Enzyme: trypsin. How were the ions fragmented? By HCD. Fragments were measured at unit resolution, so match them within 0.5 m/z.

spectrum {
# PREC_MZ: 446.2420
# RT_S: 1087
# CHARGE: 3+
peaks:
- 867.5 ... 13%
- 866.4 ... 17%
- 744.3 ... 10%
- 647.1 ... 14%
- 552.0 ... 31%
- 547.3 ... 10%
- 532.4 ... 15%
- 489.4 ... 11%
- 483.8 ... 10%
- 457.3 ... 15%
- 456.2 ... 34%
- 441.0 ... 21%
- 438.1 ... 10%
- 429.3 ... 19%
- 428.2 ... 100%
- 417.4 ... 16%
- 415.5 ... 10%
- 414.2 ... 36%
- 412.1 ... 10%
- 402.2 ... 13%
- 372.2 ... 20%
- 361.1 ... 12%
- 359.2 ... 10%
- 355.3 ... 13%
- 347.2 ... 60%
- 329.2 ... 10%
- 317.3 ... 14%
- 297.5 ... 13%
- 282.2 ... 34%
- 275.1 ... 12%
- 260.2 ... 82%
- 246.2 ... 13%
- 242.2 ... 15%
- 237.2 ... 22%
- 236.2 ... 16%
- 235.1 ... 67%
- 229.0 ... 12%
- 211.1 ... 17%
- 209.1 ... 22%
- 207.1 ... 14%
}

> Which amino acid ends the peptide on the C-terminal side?
Residue: lysine (K).

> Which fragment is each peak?
- 246.2: y2
- 359.2: y3
- 456.2: y4
- 297.5: y5^2+
- 866.4: y8
- 552.0: y10^2+
- 414.2: y11^3+
- 235.1: b2
- 372.2: b3
- 744.3: b7
- 441.0: b8^2+
- 207.1: a2

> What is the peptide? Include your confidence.
PHHVSADHPLVK
How sure: 99%

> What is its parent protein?
Putative dipeptidase YtjP (ytjP, O34944), residues 379 to 390.

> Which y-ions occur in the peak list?
y2, y3, y4, y5, y8, y10 and y11.

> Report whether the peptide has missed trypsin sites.
No.

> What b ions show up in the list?
b2, b3, b7 and b8.